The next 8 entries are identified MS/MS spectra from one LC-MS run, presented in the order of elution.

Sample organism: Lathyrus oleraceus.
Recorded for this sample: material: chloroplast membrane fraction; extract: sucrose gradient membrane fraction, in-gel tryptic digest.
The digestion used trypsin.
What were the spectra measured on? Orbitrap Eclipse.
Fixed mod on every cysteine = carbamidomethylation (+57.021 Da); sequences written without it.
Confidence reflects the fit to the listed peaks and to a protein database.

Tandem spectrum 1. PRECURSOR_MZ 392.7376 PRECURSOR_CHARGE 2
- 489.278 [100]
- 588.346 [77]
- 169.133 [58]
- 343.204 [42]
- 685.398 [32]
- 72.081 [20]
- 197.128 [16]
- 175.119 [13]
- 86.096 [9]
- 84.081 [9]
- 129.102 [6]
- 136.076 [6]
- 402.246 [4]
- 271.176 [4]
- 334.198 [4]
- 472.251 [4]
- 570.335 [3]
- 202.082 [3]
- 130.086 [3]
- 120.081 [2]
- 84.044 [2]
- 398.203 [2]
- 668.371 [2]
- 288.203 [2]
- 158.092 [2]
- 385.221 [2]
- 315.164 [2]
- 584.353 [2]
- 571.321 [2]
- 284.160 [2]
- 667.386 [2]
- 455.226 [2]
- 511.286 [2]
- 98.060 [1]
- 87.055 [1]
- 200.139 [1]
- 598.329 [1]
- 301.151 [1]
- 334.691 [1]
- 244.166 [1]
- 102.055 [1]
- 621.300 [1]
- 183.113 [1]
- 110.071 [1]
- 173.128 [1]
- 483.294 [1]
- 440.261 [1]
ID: VPVSNIR (99%)
PTMs: none | Protein match: Translation factor GUF1 homolog, chloroplastic (KIW84_051871, A0A9D4WN80)
Explained peaks:
mz,ion
72.08,imm V
86.10,imm L/I
87.06,imm N
158.09,y1-NH3+
169.13,a2+
175.12,y1+
197.13,b2+
202.08,internal SN
271.18,y2-NH3+
284.16,internal PVS
288.20,y2+
301.15,internal VSN
315.16,internal SNI
334.20,y6-H2O++
334.69,y6-NH3++
343.20,y6++
385.22,y3-NH3+
398.20,internal PVSN
402.25,y3+
472.25,y4-NH3+
489.28,y4+
511.29,internal PVSNI
570.34,y5-H2O+
571.32,y5-NH3+
588.35,y5+
667.39,y6-H2O+
668.37,y6-NH3+
685.40,y6+

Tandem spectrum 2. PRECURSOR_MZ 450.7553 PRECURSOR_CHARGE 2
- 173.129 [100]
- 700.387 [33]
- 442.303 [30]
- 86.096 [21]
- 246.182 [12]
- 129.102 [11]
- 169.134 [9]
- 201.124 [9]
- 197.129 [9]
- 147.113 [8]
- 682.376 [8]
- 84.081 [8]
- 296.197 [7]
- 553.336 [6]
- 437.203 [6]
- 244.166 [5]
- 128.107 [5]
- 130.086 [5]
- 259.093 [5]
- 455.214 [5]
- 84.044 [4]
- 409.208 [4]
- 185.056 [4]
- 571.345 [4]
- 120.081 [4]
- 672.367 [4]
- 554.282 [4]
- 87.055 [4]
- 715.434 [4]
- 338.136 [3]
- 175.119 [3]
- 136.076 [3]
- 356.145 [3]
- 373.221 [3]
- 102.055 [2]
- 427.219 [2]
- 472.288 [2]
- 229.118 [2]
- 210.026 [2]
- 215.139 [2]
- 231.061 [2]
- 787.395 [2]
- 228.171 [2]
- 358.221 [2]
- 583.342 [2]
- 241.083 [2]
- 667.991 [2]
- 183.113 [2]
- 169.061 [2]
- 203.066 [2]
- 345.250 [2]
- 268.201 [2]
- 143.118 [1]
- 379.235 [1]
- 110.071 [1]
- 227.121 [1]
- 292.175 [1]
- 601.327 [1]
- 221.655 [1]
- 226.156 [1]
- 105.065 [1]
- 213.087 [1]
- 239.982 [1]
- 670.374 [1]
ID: SIEEPVVK (99%)
PTMs: none | Protein match: Translation factor GUF1 homolog, chloroplastic (KIW84_051871, A0A9D4WN80)
Explained peaks:
mz,ion
84.04,imm E-H2O
84.08,imm K-NH3
86.10,imm L/I
102.06,imm E
129.10,y1-H2O+
130.09,y1-NH3+
147.11,y1+
169.13,internal PV-CO
173.13,a2+
183.11,b2-H2O+
197.13,internal PV
201.12,b2+
221.66,y4++
228.17,y2-H2O+
241.08,internal EE-H2O
246.18,y2+
259.09,internal EE
296.20,internal PVV
338.14,internal EEP-H2O
345.25,y3+
356.15,internal EEP
442.30,y4+
455.21,internal EEPV
553.34,y5-H2O+
571.35,y5+
682.38,y6-H2O+
700.39,y6+

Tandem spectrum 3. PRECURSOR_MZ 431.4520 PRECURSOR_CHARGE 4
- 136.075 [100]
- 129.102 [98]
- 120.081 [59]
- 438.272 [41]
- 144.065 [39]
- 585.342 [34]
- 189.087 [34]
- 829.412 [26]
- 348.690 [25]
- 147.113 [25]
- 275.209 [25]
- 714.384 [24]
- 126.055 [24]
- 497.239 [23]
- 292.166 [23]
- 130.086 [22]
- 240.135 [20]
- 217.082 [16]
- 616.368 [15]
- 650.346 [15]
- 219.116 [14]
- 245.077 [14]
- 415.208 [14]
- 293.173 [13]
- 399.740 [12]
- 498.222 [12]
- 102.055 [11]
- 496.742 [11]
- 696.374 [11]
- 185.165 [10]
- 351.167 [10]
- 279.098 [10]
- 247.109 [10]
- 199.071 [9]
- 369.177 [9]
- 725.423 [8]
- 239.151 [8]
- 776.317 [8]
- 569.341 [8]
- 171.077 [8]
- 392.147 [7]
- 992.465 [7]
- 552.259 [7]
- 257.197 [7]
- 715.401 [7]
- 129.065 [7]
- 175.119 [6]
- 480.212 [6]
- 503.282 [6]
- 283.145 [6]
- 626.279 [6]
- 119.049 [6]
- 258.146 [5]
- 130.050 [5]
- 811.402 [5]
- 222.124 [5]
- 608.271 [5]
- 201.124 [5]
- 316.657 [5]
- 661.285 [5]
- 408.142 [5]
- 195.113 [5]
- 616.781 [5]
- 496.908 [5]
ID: DTQKEEYDEFYKK (99%)
PTMs: none | Protein match: Histidine kinase/HSP90-like ATPase domain-containing protein (KIW84_022757, A0A9D4YFN9)
Explained peaks:
mz,ion
102.06,imm E
120.08,imm F
129.10,y1-H2O+
130.09,y1-NH3+
136.08,imm Y
147.11,y1+
189.09,a2+
199.07,b2-H2O+
217.08,b2+
240.14,internal KE-H2O
245.08,internal DE
257.20,y2-H2O+
258.15,internal KE
275.21,y2+
279.10,internal YD
292.17,internal YK
293.17,y4++
348.69,y5-H2O++
392.15,internal DEF
408.14,internal EYD
415.21,y6++
438.27,y3+
496.74,y7++
552.26,y8-H2O++
585.34,y4+
616.78,y9-H2O++
696.37,y5-H2O+
714.38,y5+
811.40,y6-H2O+
829.41,y6+

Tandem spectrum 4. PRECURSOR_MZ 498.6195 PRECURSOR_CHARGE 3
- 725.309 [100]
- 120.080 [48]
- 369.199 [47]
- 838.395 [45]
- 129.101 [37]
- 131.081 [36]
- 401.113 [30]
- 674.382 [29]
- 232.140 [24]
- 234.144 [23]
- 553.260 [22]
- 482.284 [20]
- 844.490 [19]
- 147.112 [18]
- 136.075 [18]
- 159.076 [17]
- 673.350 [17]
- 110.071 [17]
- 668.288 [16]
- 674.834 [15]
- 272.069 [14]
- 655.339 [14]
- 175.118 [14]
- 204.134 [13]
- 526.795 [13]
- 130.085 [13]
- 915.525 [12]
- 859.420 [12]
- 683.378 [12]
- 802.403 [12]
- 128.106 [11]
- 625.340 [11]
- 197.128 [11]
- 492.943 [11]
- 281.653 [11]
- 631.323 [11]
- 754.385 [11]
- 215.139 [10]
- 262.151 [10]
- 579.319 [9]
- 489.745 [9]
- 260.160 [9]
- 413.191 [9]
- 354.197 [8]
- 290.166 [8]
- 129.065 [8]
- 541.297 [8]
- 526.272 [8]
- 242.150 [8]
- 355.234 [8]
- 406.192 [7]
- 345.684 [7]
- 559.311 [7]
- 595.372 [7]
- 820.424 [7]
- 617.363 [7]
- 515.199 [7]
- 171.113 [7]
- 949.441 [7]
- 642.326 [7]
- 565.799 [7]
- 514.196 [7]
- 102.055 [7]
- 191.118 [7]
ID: KALEHAGLGGVNLSK (99%)
PTMs: none | Protein match: 3-oxoacyl-[acyl-carrier-protein] synthase I, chloroplastic (KIW84_072307, A0A9D4VL38)
Explained peaks:
mz,ion
102.06,imm E
110.07,imm H
129.10,y1-H2O+
130.09,y1-NH3+
147.11,y1+
234.14,y2+
242.15,internal AGL
281.65,b5-NH3++
290.17,b5++
345.68,b7-NH3++
354.20,b7++
492.94,parent-NH3+++
526.80,y11++
565.80,b12-NH3++
579.32,b5+
617.36,y6+
674.38,y7+
683.38,y14++
844.49,y9+
915.53,y10+

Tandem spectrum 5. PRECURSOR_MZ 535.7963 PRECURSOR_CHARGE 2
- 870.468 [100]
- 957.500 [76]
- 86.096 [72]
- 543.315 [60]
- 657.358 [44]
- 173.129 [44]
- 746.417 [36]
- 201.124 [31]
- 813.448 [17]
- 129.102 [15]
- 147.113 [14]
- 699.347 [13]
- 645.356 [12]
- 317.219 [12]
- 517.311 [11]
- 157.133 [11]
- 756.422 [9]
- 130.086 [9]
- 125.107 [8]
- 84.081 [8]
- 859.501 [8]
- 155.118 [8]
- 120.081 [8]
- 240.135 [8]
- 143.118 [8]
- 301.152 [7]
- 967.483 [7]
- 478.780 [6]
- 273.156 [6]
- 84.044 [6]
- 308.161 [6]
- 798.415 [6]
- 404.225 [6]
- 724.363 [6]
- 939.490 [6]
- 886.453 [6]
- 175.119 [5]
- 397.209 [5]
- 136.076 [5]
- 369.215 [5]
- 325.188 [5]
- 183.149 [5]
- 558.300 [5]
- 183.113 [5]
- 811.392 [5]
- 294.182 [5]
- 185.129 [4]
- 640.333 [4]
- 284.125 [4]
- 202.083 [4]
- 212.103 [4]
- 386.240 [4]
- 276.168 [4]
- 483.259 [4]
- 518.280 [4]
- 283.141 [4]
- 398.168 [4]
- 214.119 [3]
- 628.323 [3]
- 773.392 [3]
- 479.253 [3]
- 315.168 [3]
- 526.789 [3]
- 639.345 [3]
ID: LSGGVNPEGIK (99%)
PTMs: none
Explained peaks:
mz,ion
84.04,imm E-H2O
84.08,imm K-NH3
86.10,imm L/I
129.10,y1-H2O+
130.09,y1-NH3+
147.11,y1+
173.13,a2+
183.11,b2-H2O+
201.12,b2+
202.08,internal SGG
212.10,internal NP
214.12,internal VN
240.14,b3-H2O+
284.13,internal PEG
301.15,internal SGGV
315.17,b4+
317.22,y3+
397.21,internal PEGI
398.17,internal NPEG
479.25,y10++
526.79,parent-H2O++
543.32,y5+
639.35,y6-H2O+
640.33,y6-NH3+
657.36,y6+
756.42,y7+
811.39,b9+
813.45,y8+
870.47,y9+
939.49,y10-H2O+
957.50,y10+

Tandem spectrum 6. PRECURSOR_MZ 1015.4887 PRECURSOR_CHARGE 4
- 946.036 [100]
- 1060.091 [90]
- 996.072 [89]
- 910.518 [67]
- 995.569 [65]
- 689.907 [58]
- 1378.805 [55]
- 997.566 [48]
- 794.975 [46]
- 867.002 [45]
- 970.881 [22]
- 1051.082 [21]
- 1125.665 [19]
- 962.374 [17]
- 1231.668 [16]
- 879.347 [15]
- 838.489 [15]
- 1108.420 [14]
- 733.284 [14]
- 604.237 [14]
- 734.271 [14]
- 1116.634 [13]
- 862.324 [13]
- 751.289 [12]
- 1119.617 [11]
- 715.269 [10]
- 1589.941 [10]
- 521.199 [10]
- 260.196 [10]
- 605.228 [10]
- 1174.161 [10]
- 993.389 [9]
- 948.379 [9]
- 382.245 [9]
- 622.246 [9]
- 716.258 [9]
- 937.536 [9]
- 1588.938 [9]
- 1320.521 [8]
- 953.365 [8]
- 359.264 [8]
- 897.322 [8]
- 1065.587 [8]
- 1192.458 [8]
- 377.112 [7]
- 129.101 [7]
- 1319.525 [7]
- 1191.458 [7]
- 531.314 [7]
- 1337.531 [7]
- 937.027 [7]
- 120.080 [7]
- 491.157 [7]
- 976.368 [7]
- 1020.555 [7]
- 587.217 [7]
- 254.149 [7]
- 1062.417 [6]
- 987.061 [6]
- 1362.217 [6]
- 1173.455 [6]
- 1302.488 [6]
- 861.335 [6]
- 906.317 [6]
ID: FSDGNTEQNDTQNM(ox)DNIEVASGSPLPGVKPQQLGDVIK (99%)
PTMs: oxidation on M14 | Protein match: Zinc metalloprotease egy2 (KIW84_021136, A0A9D4YCN1)
Explained peaks:
mz,ion
120.08,imm F
129.10,y1-H2O+
254.15,internal PGV
260.20,y2+
359.26,y3+
377.11,internal NM(ox)D
382.25,internal PGVK
491.16,internal NM(ox)DN
521.20,b5+
531.31,y5+
604.24,b6-H2O+
622.25,b6+
689.91,y13++
733.28,b7-H2O+
751.29,b7+
794.98,y15++
838.49,y16++
861.34,b8-H2O+
862.32,b8-NH3+
867.00,y17++
879.35,b8+
910.52,y18++
937.03,y19-H2O++
937.54,y19-H2O++ isotope
946.04,y19++
976.37,b9-NH3+
987.06,y20-NH3++
993.39,b9+
995.57,y20++
996.07,y20++ isotope
997.57,y9+
1051.08,y21-H2O++
1060.09,y21++
1108.42,b10+
1116.63,y22++
1125.67,y10+
1191.46,b11-H2O+
1192.46,b11-H2O+ isotope
1319.53,b12-H2O+
1320.52,b12-H2O+ isotope
1337.53,b12+
1378.81,y13+
1588.94,y15+
1589.94,y15+ isotope

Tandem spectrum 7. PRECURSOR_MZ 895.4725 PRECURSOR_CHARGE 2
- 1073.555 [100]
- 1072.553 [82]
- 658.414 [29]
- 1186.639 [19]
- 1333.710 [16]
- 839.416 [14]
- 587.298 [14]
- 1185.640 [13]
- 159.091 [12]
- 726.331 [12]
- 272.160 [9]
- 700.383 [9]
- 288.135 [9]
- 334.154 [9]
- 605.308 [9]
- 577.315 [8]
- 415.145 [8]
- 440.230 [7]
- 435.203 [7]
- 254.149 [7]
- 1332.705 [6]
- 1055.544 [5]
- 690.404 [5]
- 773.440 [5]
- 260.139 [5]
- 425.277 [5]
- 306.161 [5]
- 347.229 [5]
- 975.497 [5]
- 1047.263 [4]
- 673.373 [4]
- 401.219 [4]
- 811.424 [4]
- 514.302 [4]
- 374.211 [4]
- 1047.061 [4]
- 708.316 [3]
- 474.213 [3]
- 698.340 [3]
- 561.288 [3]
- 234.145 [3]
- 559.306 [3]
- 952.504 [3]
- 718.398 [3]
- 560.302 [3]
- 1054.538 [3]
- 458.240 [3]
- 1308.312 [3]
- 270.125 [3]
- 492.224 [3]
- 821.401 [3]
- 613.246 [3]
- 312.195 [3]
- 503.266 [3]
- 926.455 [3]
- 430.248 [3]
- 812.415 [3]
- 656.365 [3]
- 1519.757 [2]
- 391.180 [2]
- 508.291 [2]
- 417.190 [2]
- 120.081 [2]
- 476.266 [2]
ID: GLTWFIPSDDPTLISK (99%)
PTMs: none
Explained peaks:
mz,ion
120.08,imm F
159.09,imm W
234.15,y2+
254.15,b3-H2O+
260.14,internal TW-CO
270.13,internal TW-H2O
272.16,b3+
288.14,internal TW
306.16,internal WF-CO
334.15,internal WF
347.23,y3+
401.22,internal LTW
415.15,internal PSDD
417.19,internal TWF-H2O
425.28,internal PTLI
430.25,a4+
435.20,internal TWF
440.23,b4-H2O+
458.24,b4+
577.32,a5+
587.30,b5-H2O+
605.31,b5+
613.25,internal PSDDPT
658.41,y6+
700.38,b6-H2O+
718.40,b6+
773.44,y7+
975.50,y9+
1054.54,y10-H2O+
1072.55,y10+
1073.56,y10+ isotope
1185.64,y11+
1332.71,y12+

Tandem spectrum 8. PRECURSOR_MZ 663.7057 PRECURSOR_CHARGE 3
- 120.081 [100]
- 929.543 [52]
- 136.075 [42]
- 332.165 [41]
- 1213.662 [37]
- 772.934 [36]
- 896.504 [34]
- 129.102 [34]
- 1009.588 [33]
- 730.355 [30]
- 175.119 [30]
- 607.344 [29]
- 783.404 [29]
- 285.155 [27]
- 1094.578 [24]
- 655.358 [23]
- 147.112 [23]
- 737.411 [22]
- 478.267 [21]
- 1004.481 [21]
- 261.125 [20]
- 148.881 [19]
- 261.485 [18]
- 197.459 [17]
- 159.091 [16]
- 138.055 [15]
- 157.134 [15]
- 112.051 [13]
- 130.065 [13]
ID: LAM(ox)LAFLGFIIQHNVTGK (99%)
PTMs: oxidation on M3
Explained peaks:
mz,ion
120.08,imm F
129.10,y1-H2O+
147.11,y1+
157.13,a2+
332.17,b3+
607.34,y11++
655.36,y6+
737.41,y13++
772.93,y14++
783.40,y7+
896.50,y8+
1009.59,y9+
1213.66,y11+